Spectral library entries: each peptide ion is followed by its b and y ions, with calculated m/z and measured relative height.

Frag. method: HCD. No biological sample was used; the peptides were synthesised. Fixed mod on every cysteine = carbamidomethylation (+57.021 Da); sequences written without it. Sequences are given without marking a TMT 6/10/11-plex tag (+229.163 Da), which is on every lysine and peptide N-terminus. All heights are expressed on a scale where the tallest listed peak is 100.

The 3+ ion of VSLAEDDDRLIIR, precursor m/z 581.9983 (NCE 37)
(175.119; 45) "y1"
(288.203; 8) "y2"
(329.239; 16) "b1"
(335.740; 42) "y5++"
(393.253; 100) "y6++"
(401.287; 10) "y3"
(416.271; 19) "b2"
(450.767; 34) "y7++"
(508.280; 12) "y8++"
(514.371; 17) "y4"
(529.355; 26) "b3"
(572.801; 1) "y9++"
(600.392; 21) "b4"
(608.320; 3) "y10++"
(615.812; 14) "b9++"
(664.862; 3) "y11++"
(670.472; 4) "y5"
(672.354; 12) "b10++"
(708.378; 12) "y12++"
(728.896; 17) "b11++"
(785.438; 10) "b12++"
(844.461; 19) "b6"
(959.488; 28) "b7"
(1074.515; 7) "b8"

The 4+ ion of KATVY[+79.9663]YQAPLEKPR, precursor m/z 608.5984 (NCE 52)
(175.119; 79) "y1"
(272.172; 50) "y2"
(294.218; 24) "b1++"
(315.218; 11) "y3++"
(329.736; 23) "b2++"
(380.260; 100) "b3++"
(429.794; 83) "b4++"
(436.282; 4) "y5++"
(484.808; 13) "y6++"
(520.327; 6) "y7++"
(551.309; 41) "b5++"
(584.356; 9) "y8++"
(587.428; 12) "b1"
(629.430; 16) "y3"
(632.841; 8) "b6++"
(658.465; 5) "b2"
(696.870; 4) "b7++"
(758.472; 9) "y4"
(759.513; 12) "b3"
(858.581; 6) "b4"
(871.556; 4) "y5"
(968.609; 28) "y6"
(1039.646; 7) "y7"
(1167.705; 4) "y8"

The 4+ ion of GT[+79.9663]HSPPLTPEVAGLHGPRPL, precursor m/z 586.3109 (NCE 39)
(229.155; 12) "y2"
(287.192; 10) "b1"
(303.136; 27) "b3++"
(338.698; 48) "y6++"
(346.652; 19) "b4++"
(385.256; 1) "y3"
(395.178; 13) "b5++"
(395.240; 3) "y7++"
(414.903; 4) "y12+++"
(423.751; 6) "y8++"
(443.705; 2) "b6++"
(459.269; 8) "y9++"
(468.206; 9) "b2"
(482.309; 24) "y4"
(500.247; 6) "b7++"
(508.804; 15) "y10++"
(518.631; 6) "y15+++"
(539.330; 100) "y5"
(550.982; 24) "y16+++"
(573.325; 6) "y11++"
(605.265; 4) "b3"
(621.851; 56) "y12++"
(663.818; 7) "b10++"
(672.375; 31) "y13++"
(676.389; 55) "y6"
(692.297; 14) "b4"
(728.917; 5) "y14++"
(777.444; 9) "y15++"
(789.473; 7) "y7"
(825.970; 12) "y16++"
(846.494; 32) "y8"
(917.532; 35) "y9"
(1016.600; 13) "y10"
(1145.643; 6) "y11"
(1242.695; 38) "y12"
(1343.743; 8) "y13"
(1456.827; 2) "y14"
(1553.880; 2) "y15"

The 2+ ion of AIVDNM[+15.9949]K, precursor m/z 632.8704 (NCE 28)
(301.207; 32) "b1"
(376.276; 10) "y1"
(414.291; 38) "b2"
(513.360; 23) "b3"
(628.387; 100) "b4"
(637.354; 63) "y3"
(742.430; 6) "b5"
(752.381; 20) "y4"
(851.449; 24) "y5"
(889.465; 3) "b6"
(964.534; 12) "y6"

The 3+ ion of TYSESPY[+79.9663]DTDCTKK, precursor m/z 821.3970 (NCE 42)
(331.218; 100) "b1"
(367.270; 12) "y2++"
(376.276; 75) "y1"
(417.794; 13) "y3++"
(494.281; 51) "b2"
(497.810; 99) "y4++"
(555.323; 15) "y5++"
(581.313; 50) "b3"
(605.847; 61) "y6++"
(663.360; 4) "y7++"
(710.356; 88) "b4"
(733.534; 12) "y2"
(797.388; 60) "b5"
(833.402; 16) "y9++"
(834.581; 10) "y3"
(876.918; 8) "y10++"
(994.612; 18) "y4"
(1109.639; 8) "y5"
(1210.687; 7) "y6"
(1252.497; 10) "b8"
(1325.714; 5) "y7"
(1353.545; 3) "b9"
(1468.572; 5) "b10"
(1665.796; 3) "y9"

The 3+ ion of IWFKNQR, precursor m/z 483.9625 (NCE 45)
(175.119; 96) "y1"
(303.178; 14) "y2"
(343.254; 100) "b1"
(417.220; 19) "y3"
(461.277; 7) "y5++"
(517.334; 12) "b4++"
(529.334; 54) "b2"
(554.317; 22) "y6++"
(574.355; 5) "b5++"
(638.384; 3) "b6++"
(676.402; 23) "b3"
(774.478; 5) "y4"
(921.547; 10) "y5"
(1107.626; 10) "y6"

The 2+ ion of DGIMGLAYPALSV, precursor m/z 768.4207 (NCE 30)
(205.118; 10) "y2"
(318.202; 7) "y3"
(345.197; 2) "b1"
(486.292; 43) "y5"
(515.303; 4) "b3"
(646.343; 5) "b4"
(649.356; 7) "y6"
(703.365; 10) "b5"
(816.449; 20) "b6"
(887.486; 78) "b7"
(1050.549; 100) "b8"
(1218.639; 18) "b10"
(1331.723; 3) "b11"

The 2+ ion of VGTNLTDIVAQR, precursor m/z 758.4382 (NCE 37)
(175.119; 40) "y1"
(303.178; 5) "y2"
(329.239; 33) "b1"
(374.215; 10) "y3"
(386.260; 13) "b2"
(473.283; 9) "y4"
(487.308; 9) "b3"
(586.367; 94) "y5"
(601.351; 27) "b4"
(701.394; 7) "y6"
(714.435; 14) "b5"
(802.442; 10) "y7"
(815.482; 8) "b6"
(915.526; 8) "y8"
(930.509; 100) "b7"
(1029.569; 11) "y9"
(1043.593; 30) "b8"
(1130.616; 8) "y10"
(1142.662; 16) "b9"
(1187.638; 49) "y11"
(1213.699; 9) "b10"

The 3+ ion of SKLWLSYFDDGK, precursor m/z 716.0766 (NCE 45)
(317.202; 19) "b1"
(337.734; 39) "b2++"
(376.276; 18) "y1"
(394.276; 60) "b3++"
(433.297; 100) "y2"
(487.315; 65) "b4++"
(543.857; 24) "b5++"
(548.324; 36) "y3"
(587.373; 17) "b6++"
(663.351; 28) "y4"
(668.905; 1) "b7++"
(674.460; 29) "b2"
(787.544; 24) "b3"
(799.953; 1) "b9++"
(810.419; 18) "y5"
(1060.515; 11) "y7"
(1086.708; 5) "b5"
(1173.599; 3) "y8"
(1359.678; 1) "y9"

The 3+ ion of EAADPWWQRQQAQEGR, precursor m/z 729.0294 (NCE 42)
(175.119; 17) "y1"
(232.140; 38) "y2"
(359.213; 25) "b1"
(361.183; 5) "y3"
(430.250; 20) "b2"
(486.752; 1) "y8++"
(489.242; 4) "y4"
(501.287; 20) "b3"
(550.781; 2) "y9++"
(560.279; 7) "y5"
(616.314; 100) "b4"
(643.821; 3) "y10++"
(688.337; 6) "y6"
(713.367; 8) "b5"
(785.387; 52) "y12++"
(813.405; 1) "b11++"
(816.396; 9) "y7"
(899.446; 8) "b6"
(913.938; 1) "y15++"